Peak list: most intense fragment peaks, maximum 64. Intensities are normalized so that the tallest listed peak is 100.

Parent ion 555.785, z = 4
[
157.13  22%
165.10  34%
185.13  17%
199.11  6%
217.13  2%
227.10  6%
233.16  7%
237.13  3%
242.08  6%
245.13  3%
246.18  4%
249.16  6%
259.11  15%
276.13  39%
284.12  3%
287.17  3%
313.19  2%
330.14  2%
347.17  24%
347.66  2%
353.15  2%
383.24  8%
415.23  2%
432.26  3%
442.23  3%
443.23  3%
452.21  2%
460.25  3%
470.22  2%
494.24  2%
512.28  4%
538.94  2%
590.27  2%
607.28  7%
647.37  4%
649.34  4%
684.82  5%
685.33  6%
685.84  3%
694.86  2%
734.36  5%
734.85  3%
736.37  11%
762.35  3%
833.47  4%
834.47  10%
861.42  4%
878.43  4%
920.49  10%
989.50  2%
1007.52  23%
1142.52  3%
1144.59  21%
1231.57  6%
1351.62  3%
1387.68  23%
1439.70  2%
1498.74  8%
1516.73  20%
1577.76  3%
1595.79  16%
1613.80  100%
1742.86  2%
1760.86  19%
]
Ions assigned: 246.18 y2, 383.24 y3, 512.28 y4, 649.34 y5, 736.37 y6, 920.49 y8, 1007.52 y9, 1144.59 y10, 1516.73 y14, 1613.80 y15, 1760.86 y16, 276.13 b2, 347.17 b3, 460.25 b4, 685.84 y13-NH3++, 1498.74 y14-H2O, 1595.79 y15-H2O, 1742.86 y16-H2O, 259.11 b2-NH3, 330.14 b3-NH3, 443.23 b4-NH3, 734.36 b14-NH3++, 432.26 a4, 157.13 AI-CO internal, 185.13 AI internal, 199.11 PE-CO internal, 217.13 FP-CO internal, 227.10 PE internal, 237.13 VH internal, 245.13 FP internal, 284.12 PEG internal, 313.19 QAI internal, 470.22 PEGSV internal, 607.28 PEGSVH internal
Best hit: FQAIFPEGSVHSLASHEHVK
Probability: 99%
Lower-ranked matches: none in contention
Mods: none
Theoretical neutral mass: 2219.1124 Da
Intensity explained: 72%
From protein: Protein-serine/threonine kinase (SMACR_01802, A0A8S9A082)
Neutral mass: 2219.111 Da

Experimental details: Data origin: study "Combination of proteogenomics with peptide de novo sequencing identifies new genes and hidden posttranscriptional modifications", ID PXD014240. The biological material was derived from Sordaria macrospora. Experimental condition: strain: R19027 (wild type); genotype: wild type; genome: PRJNA391581; material: mycelium; time: 7 days; medium: BMM liquid medium; method: trypsin digestion, pH 8. Peptides were generated by digestion with trypsin.